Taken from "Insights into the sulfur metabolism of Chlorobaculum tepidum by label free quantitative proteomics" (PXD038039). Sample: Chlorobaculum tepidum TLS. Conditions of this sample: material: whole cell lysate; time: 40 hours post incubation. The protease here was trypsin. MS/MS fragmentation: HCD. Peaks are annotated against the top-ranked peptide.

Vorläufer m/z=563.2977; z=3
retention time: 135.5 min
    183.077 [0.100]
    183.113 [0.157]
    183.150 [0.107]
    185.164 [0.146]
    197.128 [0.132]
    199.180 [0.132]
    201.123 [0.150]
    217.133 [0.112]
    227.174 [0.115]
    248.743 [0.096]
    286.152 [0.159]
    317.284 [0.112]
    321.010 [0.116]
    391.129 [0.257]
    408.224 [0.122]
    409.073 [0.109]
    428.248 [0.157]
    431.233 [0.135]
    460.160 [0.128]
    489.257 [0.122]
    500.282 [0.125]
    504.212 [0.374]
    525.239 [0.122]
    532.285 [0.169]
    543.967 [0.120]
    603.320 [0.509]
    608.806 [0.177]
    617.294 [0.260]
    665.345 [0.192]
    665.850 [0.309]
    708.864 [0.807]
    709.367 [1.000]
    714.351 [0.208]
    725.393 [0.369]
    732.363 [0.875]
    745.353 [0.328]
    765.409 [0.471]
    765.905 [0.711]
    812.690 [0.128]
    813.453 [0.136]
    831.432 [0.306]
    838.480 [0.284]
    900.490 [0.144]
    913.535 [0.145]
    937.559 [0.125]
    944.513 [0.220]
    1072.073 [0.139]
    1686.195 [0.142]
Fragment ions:
m/z 489.257: y3 +WQR
m/z 608.806: y9 2+
m/z 665.345: y10 2+ +I
m/z 708.864: y11 2+ +S
m/z 765.409: y12 2+ +L
m/z 286.152: y2-NH3
m/z 838.480: b8-H2O
m/z 665.850: y10 2+ isotope
m/z 709.367: y11 2+ isotope
m/z 765.905: y12 2+ isotope
Putative peptide: SALSILRDDEVWQR
ID confidence: 90%
Modifications: none; Formula: C73H118N22O24; Calculated mass: 1686.8689 Da; Backbone bonds with an ion: 5 of 13; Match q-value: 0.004; Protein: Glycosyl transferase (CT0548, Q8KEY4); Protein's organism: Chlorobaculum tepidum; Neutral mass: 1686.871 Da
Further peaks fit a co-eluting peptide: M(ox)DQLIQLVEATQQR/3 at m/z 563.63, with b3 391.129, y3 431.233, b4 504.212, y4 532.285, y5 603.320, b5 617.294, y6 732.363, b6 745.353, y7 831.432, y8 944.513